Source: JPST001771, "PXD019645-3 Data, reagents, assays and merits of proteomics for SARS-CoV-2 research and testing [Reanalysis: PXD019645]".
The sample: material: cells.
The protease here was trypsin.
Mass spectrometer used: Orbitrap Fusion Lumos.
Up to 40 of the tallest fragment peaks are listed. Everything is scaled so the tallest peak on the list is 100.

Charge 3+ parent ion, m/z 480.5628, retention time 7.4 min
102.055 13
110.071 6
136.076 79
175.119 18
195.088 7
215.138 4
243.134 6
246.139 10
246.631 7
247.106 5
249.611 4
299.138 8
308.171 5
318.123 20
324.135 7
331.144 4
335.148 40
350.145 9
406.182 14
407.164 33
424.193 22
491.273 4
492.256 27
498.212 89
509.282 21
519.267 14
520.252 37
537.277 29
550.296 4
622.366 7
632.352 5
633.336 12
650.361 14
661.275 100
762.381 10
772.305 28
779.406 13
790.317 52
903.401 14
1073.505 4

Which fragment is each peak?
102.055 is imm(E) | 110.071 is imm(H) | 136.076 is imm(Y) | 175.119 is y1 | 195.088 is internal-HG | 215.138 is internal-LE-CO | 243.134 is internal-LE | 249.611 is y3++ | 308.171 is internal-HGI | 318.123 is y2-NH3 | 331.144 is y4++ | 335.148 is y2 | 350.145 is b3-NH3 | 406.182 is b4-H2O | 407.164 is b4-NH3 | 424.193 is b4 | 498.212 is y3 | 509.282 is a5 | 519.267 is b5-H2O | 520.252 is b5-NH3 | 537.277 is b5 | 622.366 is a6 | 632.352 is b6-H2O | 633.336 is b6-NH3 | 650.361 is b6 | 661.275 is y4 | 762.381 is b7-NH3 | 772.305 is y5-H2O | 779.406 is b7 | 790.317 is y5 | 903.401 is y6 | 1073.505 is y8

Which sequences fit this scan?
QTHGILEYYC[+57.0215]R
Match probability: 0.99

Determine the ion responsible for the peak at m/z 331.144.
m/z: 331.144 | Ion: y4++ | Description: the last 4 residues (YYCR), charge 2+

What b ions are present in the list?
b4, b5, b6 and b7.

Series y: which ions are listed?
y1, y2, y3, y4, y5, y6 and y8.